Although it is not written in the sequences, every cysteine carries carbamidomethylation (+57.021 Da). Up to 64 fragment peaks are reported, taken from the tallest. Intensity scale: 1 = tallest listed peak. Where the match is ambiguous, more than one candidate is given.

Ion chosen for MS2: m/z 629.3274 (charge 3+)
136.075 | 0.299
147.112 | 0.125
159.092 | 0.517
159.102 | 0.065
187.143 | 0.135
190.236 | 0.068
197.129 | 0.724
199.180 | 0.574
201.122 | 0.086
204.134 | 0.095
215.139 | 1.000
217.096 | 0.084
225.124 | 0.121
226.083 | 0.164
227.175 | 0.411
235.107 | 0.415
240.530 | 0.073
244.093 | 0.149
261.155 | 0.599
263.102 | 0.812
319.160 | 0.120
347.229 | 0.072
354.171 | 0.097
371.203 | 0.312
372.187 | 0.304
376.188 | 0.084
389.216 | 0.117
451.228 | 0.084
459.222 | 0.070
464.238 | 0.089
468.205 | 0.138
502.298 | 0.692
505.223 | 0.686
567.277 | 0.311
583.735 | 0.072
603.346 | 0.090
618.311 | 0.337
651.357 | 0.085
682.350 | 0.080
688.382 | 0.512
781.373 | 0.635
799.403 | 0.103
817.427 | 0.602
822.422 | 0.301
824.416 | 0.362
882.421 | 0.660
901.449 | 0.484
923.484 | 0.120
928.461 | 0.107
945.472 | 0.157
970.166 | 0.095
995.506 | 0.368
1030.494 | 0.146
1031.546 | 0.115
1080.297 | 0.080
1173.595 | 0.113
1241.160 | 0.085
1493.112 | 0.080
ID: EIENVKEVQEWLQNK
Confidence: firm
Next best: none close
Modified residues: none
Chemical formula: C83H132N22O28
Theoretical neutral mass: 1884.9581 Da
Error: +1.2 ppm
Backbone bonds with an ion: 10 of 14
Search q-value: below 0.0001
Source protein: 2-hydroxy-3-keto-5-methylthiopentenyl-1-phosphate phosphatase (mtnX, O31667)
Precursor neutral mass: 1884.960 Da
Assigned peaks: 147.112 [y1], 159.092 [immonium W], 215.139 [a2], 225.124 [b2-H2O], 226.083 [int EN-H2O], 244.093 [int EN], 261.155 [y2], 354.171 [b3-H2O], 371.203 [y3-H2O], 372.187 [y3-NH3], 389.216 [y3], 464.238 [y7-H2O 2+], 468.205 [b4-H2O], 502.298 [y4], 567.277 [b5-H2O], 651.357 [y10 2+], 688.382 [y5], 799.403 [y6-H2O], 817.427 [y6], 822.422 [y13 2+], 824.416 [b7-H2O], 923.484 [b8-H2O], 928.461 [y7-NH3], 945.472 [y7], 1173.595 [y9]

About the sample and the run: The study's record names Escherichia coli and Bacillus subtilis subsp. subtilis 6051-HGW. Sample conditions: strain: ATCC 6051; material: cells; medium: Bacillus minimal medium with glucose; treatment: glucose-2-13C labeling; dose: 0% 13C2 glucose (natural abundance). Digestion enzyme: trypsin. Acquisition details: instrument Q Exactive Plus, fragmentation HCD.